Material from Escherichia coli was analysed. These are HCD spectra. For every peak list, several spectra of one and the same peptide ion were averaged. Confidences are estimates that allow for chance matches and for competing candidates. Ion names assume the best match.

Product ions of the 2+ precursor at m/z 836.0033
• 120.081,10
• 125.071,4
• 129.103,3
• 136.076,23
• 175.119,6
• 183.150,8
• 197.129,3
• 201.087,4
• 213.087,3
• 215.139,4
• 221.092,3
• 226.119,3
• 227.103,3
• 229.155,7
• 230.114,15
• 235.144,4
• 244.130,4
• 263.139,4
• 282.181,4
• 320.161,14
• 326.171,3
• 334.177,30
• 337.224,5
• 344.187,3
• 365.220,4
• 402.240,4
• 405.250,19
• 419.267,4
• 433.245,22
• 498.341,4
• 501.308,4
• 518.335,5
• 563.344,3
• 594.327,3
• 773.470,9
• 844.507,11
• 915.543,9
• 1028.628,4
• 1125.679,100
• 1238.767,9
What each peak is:
m/z 175.12: y1 +R
m/z 498.34: y4 +PLI
m/z 773.47: y7 +GAF
m/z 844.51: y8 +A
m/z 915.54: y9 +A
m/z 1028.63: y10 +L
m/z 1125.68: y11 +P
m/z 563.34: y11(2+)
m/z 1238.77: y12 +I
m/z 334.18: b3 +LGY
m/z 433.25: b4 +V
m/z 405.25: a4
m/z 221.09: int. GY
m/z 235.14: int. YV-28
m/z 263.14: int. YV
m/z 282.18: int. PLA
m/z 320.16: int. GYV
m/z 120.08: immonium F
m/z 136.08: immonium Y
Candidates, best first:
* LGYVIPLAAGAFPLIR | confident, 99%
Stretches of unproven order: L1-Y3, G10-F12, P13-I15